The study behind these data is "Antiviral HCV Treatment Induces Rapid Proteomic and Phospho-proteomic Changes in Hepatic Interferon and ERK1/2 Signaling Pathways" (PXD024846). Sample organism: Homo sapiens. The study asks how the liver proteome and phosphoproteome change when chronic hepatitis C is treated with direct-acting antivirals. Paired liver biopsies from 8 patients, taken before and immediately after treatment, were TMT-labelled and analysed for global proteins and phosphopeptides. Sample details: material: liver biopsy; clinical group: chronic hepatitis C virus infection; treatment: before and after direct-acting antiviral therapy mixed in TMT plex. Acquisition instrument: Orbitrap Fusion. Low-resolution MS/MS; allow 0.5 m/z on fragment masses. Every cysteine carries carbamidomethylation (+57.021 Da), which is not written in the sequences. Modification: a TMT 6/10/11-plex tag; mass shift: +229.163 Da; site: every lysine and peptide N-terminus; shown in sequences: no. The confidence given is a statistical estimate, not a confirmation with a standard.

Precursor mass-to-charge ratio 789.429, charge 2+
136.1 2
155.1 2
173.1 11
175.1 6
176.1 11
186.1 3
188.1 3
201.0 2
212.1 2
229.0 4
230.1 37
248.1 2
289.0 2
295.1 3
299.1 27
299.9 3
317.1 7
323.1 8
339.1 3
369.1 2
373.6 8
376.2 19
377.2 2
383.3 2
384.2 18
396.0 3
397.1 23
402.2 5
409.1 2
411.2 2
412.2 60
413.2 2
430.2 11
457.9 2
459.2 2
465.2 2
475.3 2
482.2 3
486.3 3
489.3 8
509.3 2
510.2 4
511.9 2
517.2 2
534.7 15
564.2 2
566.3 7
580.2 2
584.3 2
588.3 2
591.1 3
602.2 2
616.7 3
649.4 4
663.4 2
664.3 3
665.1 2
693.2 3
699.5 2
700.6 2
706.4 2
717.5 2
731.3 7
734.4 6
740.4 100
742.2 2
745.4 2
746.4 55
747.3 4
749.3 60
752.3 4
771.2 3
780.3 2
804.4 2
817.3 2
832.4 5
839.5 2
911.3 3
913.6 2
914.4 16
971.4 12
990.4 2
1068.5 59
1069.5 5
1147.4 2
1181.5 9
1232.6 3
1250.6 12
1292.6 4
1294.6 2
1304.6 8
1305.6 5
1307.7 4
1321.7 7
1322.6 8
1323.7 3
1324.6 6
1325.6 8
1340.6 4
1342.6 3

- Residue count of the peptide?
  The peptide is 10 residues long.

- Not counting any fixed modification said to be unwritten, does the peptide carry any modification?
  Yes, list phosphorylation on S1.

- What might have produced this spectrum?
  S(ph)LPGPAPCLK (near certain, 99%)

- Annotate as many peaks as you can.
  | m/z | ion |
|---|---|
| 376.2 | y1 +K |
| 489.3 | y2 +L |
| 649.4 | y3 +C |
| 746.4 | y4 +P |
| 914.4 | y6 +PA |
| 971.4 | y7 +G |
| 1068.5 | y8 +P |
| 534.7 | y8^2+ |
| 1181.5 | y9 +L |
| 397.1 | b1 +S(ph) |
| 510.2 | b2 +L |
| 664.3 | b4 +PG |
| 832.4 | b6 +PA |
| 412.2 | b2-H3PO4 |
| 509.3 | b3-H3PO4 |
| 566.3 | b4-H3PO4 |
| 663.4 | b5-H3PO4 |
| 734.4 | b6-H3PO4 |
| 911.3 | b7-H2O |
| 369.1 | a1 |
| 482.2 | a2 |
| 740.4 | parent-H3PO4^2+ |
| 780.3 | parent-H2O^2+ |
| 377.2 | y1 isotope |
| 413.2 | b2-H3PO4 isotope |
| 747.3 | y4 isotope |
| 1069.5 | y8 isotope |

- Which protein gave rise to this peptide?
  AMP deaminase 2 (AMPD2, Q01433), residues 46 to 55.